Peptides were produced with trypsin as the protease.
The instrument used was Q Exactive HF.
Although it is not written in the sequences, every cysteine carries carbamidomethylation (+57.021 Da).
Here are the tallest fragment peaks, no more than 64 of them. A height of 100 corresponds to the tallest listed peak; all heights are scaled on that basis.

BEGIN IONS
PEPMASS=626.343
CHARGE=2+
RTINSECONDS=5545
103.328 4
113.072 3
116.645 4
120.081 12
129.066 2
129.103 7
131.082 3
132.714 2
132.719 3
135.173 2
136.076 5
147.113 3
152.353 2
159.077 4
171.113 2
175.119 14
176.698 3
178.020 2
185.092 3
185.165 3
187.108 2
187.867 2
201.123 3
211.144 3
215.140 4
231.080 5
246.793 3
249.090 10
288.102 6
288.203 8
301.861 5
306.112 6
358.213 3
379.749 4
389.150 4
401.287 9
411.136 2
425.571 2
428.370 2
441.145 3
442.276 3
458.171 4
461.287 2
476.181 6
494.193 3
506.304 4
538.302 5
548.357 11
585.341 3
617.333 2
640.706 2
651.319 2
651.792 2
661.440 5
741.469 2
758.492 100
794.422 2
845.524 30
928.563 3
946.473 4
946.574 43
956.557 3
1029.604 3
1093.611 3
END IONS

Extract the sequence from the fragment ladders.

Precursor at m/z 626.343 and 2+, hence neutral mass 1250.671 Da.

From the C-terminus, the y series, with water plus one proton (19.018) as its origin:
y1 175.119: +156.101 = R
y2 288.203: +113.084 = L/I
y3 401.287: +113.084 = L/I
y4 548.357: +147.070 = F
y5 661.440: +113.083 = L/I
y6 758.492: +97.052 = P
y7 845.524: +87.032 = S
y8 946.574: +101.050 = T
y9 1093.611: +147.037 = M(+15.99)
Subtract the last y ion from the whole peptide (MH+): 158.07 = possibly A + S, or G + T

b series | from N-terminus | start H+ (1.007):
b2 159.077: +158.070 = possibly A + S, or G + T
b3 306.112: +147.035 = M(+15.99)
b5 494.193: +188.081 = possibly G + M, or S + T

The steps fix <158.070>M(ox)TSPLFLLR, where a mass stands for residues that they leave open. Mass does not tell L from I, so L stands for either.

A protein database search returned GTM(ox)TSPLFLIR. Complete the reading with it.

158.070: GT, 158.069 by calculation
Total: 1250.669 Da calculated, 1250.671 Da from the precursor.

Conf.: 99%
Fragment matches: y1 = 175.119, y2 = 288.203, y3 = 401.287, y4 = 548.357, y5 = 661.440, y6 = 758.492, y6(2+) = 379.749, y7 = 845.524, y8 = 946.574, y9 = 1093.611, b2 = 159.077, b3 = 306.112, b5 = 494.193, y6-17 = 741.469, y8-18 = 928.563, y9-64 = 1029.604, y9-18(2+) = 538.302, b3-18 = 288.102, b4-18 = 389.150, b5-18 = 476.181, b9-18 = 946.473, a2 = 131.082, parent-18(2+) = 617.333, internal-SP = 185.092, internal-PL = 211.144, internal-TM(ox)-18 = 231.080, internal-TM(ox) = 249.090, internal-PLF = 358.213, imm F = 120.081